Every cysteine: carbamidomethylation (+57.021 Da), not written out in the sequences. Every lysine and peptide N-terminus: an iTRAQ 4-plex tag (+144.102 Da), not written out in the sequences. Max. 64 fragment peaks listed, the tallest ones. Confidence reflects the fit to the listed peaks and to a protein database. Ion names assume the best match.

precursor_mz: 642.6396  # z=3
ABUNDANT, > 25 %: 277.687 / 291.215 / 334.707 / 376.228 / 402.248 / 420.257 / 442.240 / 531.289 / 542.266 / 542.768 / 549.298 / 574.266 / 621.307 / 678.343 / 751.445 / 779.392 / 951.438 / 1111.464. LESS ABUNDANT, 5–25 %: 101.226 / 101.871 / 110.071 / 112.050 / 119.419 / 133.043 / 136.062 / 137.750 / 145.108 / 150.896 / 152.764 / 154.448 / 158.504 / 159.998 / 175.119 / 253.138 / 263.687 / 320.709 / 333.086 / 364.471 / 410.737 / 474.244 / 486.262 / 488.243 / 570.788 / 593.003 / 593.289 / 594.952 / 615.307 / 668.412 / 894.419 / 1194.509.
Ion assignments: 291.215 = y1 +K, 420.257 = y2 +E, 549.298 = y3 +E, 678.343 = y4 +E, 779.392 = y5 +T, 894.419 = y6 +D, 951.438 = y7 +G, 1111.464 = y8 +C, 277.687 = b2++ +KH, 668.412 = b3 +N, 334.707 = b3++, 488.243 = b5++ +M(+15.99)C, 574.266 = b7++ +GD, 402.248 = y2-H2O, 531.289 = y3-H2O, 1194.509 = y9-CH4SO, 751.445 = b4-CH4SO, 621.307 = prec-CH4SO+++, 333.086 = internal CGD, 110.071 = immonium H, 133.043 = immonium C(cam), 145.108 = tag ion
Interpretation: KHNM(+15.99)CGDTEEEK
Chance of being right: 99%
Modifications: oxidation on M4; Chemical formula: C69[13C]9H128N21[15N]3O28S2; Calculated monoisotopic mass: 1924.8984 Da; Mass error: -0.8 ppm; Source protein: Glutathione S-transferase Mu 5 (Gstm5, P48774); Species: Mus musculus; Order not shown by the fragments: K1-H2

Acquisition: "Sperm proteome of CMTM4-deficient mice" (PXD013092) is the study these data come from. Derived from Mus musculus. Conditions of this sample: material: sperm; itraq mix: Cmtm4 knockout and wild type. Digestion was done with trypsin. Instrument for these spectra: Q Exactive.